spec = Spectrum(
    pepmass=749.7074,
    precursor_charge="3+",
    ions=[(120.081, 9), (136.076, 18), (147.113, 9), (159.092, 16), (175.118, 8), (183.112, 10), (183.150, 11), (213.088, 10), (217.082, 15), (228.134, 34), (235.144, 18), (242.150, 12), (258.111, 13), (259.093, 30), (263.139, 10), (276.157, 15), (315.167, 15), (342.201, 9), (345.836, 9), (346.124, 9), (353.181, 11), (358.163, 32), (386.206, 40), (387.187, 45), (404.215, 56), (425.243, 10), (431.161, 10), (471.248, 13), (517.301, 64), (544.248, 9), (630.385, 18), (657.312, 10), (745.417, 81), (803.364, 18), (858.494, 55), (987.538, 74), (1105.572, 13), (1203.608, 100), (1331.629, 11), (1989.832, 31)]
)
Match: LNSMVEEIQSEELDLIQEK, almost certain, 99%
Calculated monoisotopic mass: 2246.0988 Da
Matched intensity: 77%
Backbone bonds with an ion: 12 of 18
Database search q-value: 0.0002
Species: Trichoplusia ni
Measured neutral mass: 2246.100 Da
Order not fixed by the main ion series: L1-N2, M4-E7, I8-Q9, S10-E11
Peak assignments: 147.11 y1, 217.08 internal SE, 228.13 b2, 242.15 internal IQ, 258.11 internal QE, 259.09 internal EE, 276.16 y2, 315.17 b3, 342.20 internal LDL, 346.12 internal SEE, 358.16 internal VEE, 386.21 y3-H2O, 387.19 y3-NH3, 404.22 y3, 471.25 internal VEEI, 517.30 y4, 630.39 y5, 745.42 y6, 803.36 b7, 858.49 y7, 987.54 y8, 1203.61 y10

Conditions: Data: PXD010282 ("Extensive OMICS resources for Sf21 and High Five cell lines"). The study's record names Spodoptera frugiperda and Trichoplusia ni. Conditions of this sample: strain: High Five; material: cells; extract: tryptic peptides, high pH reversed-phase prefractionated; method: MaxQuant Andromeda peak list, HCD FTMS. Cleaved with trypsin. Peaks come from MaxQuant's processed lists, in which most multiply charged fragments are given as 1+.